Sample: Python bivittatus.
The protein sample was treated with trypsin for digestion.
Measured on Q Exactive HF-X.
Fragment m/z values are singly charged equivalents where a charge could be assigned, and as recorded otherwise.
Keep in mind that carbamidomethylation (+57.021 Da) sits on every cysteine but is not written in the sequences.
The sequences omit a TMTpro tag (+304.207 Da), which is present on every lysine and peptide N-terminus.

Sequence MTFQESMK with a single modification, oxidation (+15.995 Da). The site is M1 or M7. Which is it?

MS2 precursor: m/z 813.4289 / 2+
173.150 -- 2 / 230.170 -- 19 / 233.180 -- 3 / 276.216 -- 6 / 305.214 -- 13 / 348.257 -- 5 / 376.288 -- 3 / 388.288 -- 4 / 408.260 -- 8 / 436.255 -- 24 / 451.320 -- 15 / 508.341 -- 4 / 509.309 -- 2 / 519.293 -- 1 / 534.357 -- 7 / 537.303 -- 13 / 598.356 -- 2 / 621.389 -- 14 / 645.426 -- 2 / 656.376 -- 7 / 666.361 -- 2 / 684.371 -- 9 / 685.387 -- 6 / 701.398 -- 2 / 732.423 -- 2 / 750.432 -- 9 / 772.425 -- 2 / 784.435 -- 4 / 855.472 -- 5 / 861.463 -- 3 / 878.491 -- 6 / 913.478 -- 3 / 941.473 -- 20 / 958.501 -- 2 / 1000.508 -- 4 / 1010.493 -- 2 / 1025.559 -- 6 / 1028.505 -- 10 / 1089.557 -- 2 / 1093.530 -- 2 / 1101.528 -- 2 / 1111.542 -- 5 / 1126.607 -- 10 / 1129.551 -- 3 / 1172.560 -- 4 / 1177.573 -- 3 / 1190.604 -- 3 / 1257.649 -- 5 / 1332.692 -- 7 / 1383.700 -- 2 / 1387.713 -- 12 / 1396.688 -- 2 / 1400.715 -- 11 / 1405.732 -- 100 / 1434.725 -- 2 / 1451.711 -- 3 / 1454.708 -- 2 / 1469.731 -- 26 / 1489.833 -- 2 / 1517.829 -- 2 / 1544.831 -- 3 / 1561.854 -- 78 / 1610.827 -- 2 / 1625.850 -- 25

The modified site is M7, giving MTFQESM[+15.9949]K. When tested against b1 at 436.255, b2 at 537.303 and b5 at 941.473, the placement at M7 holds and the placement at M1 does not.

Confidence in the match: 99%
Peak labels:
- 451.320: y1
- 598.356: y2
- 685.387: y3
- 1089.557: y6
- 1190.604: y7
- 436.255: b1
- 537.303: b2
- 684.371: b3
- 941.473: b5
- 1028.505: b6
- 534.357: y2-CH4SO
- 621.389: y3-CH4SO
- 750.432: y4-CH4SO
- 878.491: y5-CH4SO
- 1025.559: y6-CH4SO
- 1126.607: y7-CH4SO
- 519.293: b2-H2O
- 666.361: b3-H2O
- 1010.493: b6-H2O
- 1111.542: b7-CH4SO
- 408.260: a1
- 509.309: a2
- 656.376: a3
- 913.478: a5
- 1000.508: a6
- 1625.850: prec
- 305.214: cleaved tag